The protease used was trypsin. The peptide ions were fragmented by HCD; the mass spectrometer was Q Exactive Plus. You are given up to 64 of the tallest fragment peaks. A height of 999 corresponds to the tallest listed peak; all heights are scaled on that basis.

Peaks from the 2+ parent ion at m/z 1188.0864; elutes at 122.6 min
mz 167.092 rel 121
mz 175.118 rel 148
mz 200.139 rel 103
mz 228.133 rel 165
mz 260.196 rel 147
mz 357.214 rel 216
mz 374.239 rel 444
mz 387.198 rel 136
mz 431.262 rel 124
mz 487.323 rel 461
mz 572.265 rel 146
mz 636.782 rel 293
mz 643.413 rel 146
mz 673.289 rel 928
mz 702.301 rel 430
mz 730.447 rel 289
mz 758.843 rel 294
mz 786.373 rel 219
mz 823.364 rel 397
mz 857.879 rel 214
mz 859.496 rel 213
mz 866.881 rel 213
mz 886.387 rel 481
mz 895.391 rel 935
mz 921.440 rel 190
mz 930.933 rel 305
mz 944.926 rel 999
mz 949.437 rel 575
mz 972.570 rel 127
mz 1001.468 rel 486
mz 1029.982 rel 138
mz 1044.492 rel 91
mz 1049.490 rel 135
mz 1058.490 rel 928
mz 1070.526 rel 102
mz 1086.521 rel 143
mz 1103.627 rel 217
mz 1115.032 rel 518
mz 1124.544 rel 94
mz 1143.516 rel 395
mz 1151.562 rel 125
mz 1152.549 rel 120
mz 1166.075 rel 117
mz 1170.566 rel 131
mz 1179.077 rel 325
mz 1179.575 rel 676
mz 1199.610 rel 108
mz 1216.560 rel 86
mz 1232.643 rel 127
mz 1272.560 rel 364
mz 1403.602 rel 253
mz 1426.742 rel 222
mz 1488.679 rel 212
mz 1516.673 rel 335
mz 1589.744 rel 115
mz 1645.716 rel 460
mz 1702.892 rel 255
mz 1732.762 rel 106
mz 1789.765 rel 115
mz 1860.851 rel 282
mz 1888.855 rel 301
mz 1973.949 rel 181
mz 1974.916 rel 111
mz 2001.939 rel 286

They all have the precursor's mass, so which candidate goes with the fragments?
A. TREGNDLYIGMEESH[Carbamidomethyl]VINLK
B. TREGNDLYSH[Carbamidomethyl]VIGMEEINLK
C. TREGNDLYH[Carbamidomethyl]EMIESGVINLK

(C)

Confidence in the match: probable, 90%
Fragment matches:
* 200.139 = internal IN-CO
* 228.133 = internal IN
* 260.196 = y2+
* 357.214 = y3-NH3+
* 374.239 = y3+
* 387.198 = b3+
* 487.323 = y4+
* 636.782 = b10++
* 643.413 = y6+
* 673.289 = b6+
* 702.301 = b11++
* 730.447 = y7+
* 758.843 = b12++
* 786.373 = b7+
* 823.364 = b13++
* 857.879 = b14-H2O++
* 866.881 = b14++
* 886.387 = b15-H2O++
* 895.391 = b15++
* 921.440 = a8+
* 944.926 = b16++
* 949.437 = b8+
* 972.570 = y9+
* 1001.468 = b17++
* 1049.490 = b18-H2O++
* 1058.490 = b18++
* 1115.032 = b19++
* 1143.516 = b9+
* 1179.077 = precursor-H2O++
* 1179.575 = precursor-NH3++
* 1232.643 = y11+
* 1272.560 = b10+
* 1403.602 = b11+
* 1426.742 = y12+
* 1488.679 = a12+
* 1516.673 = b12+
* 1645.716 = b13+
* 1702.892 = y14+
* 1732.762 = b14+
* 1789.765 = b15+
* 1860.851 = a16+
* 1888.855 = b16+
* 2001.939 = b17+